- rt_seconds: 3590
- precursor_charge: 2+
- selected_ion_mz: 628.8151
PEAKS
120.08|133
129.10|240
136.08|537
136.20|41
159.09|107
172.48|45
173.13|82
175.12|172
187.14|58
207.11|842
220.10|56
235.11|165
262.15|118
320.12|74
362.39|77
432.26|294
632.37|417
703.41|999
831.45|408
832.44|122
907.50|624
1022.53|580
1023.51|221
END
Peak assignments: y1 (175.12); y2 (262.15); y4 (432.26); y6 (632.37); y7 (703.41); y9 (907.50); y10 (1022.53); b2 (235.11); a2 (207.11); DGF internal (320.12); F immonium (120.08); Y immonium (136.08)
First choice: AYDGFASIGISR
Confidence: 99%
Mods: none
Molecular formula: C56H85N15O18
Theoretical neutral mass: 1255.6197 Da
Mass error: -3.2 ppm
Share of listed intensity explained: 77%
Order not shown by the fragments: A1-Y2, G4-F5, S7-I8, G9-I10

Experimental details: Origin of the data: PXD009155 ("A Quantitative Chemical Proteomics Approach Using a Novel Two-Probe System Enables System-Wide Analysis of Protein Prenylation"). Organisms in this study: Homo sapiens and Mus musculus. The proteins had been digested by trypsin. Mass spectrometer: Q Exactive.